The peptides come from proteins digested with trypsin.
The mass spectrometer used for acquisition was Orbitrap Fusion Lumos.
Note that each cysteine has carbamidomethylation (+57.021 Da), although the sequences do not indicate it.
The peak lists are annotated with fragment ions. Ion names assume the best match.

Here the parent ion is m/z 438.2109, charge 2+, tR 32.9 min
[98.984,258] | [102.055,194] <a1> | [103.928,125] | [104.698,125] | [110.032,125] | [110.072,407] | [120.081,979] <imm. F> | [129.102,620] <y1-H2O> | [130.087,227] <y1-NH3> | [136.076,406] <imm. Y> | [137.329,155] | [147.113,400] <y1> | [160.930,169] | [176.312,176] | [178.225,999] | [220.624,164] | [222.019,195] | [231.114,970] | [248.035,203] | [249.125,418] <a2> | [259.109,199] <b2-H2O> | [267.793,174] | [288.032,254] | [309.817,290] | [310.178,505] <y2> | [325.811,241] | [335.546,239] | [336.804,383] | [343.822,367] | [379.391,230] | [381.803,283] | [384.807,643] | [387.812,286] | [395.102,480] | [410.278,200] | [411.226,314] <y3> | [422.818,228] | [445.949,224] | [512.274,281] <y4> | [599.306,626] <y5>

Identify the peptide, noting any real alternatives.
{"EFSTTYK": "very high, 99%"}

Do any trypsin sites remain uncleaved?
None.

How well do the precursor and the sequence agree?
The m/z should be 438.2109 in theory, so the error is 0.0 ppm.

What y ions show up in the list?
y1, y2, y3, y4 and y5.